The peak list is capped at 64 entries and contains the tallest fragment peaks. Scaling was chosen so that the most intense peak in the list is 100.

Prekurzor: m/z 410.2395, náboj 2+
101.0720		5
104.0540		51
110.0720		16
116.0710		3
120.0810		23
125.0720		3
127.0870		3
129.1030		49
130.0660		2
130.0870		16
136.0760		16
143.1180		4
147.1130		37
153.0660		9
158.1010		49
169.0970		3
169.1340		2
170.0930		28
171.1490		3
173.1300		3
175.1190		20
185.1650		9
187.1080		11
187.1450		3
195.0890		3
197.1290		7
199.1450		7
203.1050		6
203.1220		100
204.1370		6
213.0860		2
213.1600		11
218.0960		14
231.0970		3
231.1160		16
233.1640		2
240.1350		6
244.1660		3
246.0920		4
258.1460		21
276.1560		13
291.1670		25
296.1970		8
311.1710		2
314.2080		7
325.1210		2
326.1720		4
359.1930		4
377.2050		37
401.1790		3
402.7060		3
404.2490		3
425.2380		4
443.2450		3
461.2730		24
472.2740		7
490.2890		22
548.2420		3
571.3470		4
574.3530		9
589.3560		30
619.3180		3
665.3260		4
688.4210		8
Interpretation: MVVLTEK [90%]
Mods: none; Molecular formula: C36H66N8O11S; Calculated mass: 818.4572 Da; Precursor error: +8.9 ppm; Intensity explained: 58%; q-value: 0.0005; Source protein: Proteasome subunit beta (pcb-1, Q7S0Q9); Location: 205-211; Organism: Neurospora crassa; Precursor neutral mass: 818.464 Da
Explained peaks: 147.1130 = y1 | 276.1560 = y2 | 377.2050 = y3 | 490.2890 = y4 | 589.3560 = y5 | 688.4210 = y6 | 231.1160 = b2 | 129.1030 = y1-H2O | 130.0870 = y1-NH3 | 258.1460 = y2-H2O | 359.1930 = y3-H2O | 472.2740 = y4-H2O | 571.3470 = y5-H2O | 203.1220 = a2 | 171.1490 = int. VV-CO | 185.1650 = int. VL-CO | 199.1450 = int. VV | 203.1050 = int. TE-CO | 213.0860 = int. TE-H2O | 213.1600 = int. VL | 231.0970 = int. TE | 296.1970 = int. VLT-H2O | 314.2080 = int. VLT | 104.0540 = imm M

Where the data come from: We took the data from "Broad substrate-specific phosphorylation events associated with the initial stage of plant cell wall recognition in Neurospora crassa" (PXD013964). Derived from Neurospora crassa. Sample conditions: strain: FGSC 2489; genotype: wild type; medium: Vogel's salts, pre-grown on 2% sucrose; treatment: D-xylose; dose: 2 mM; time: 2 minute. Proteins were cut into peptides with trypsin. Instrument = Q Exactive.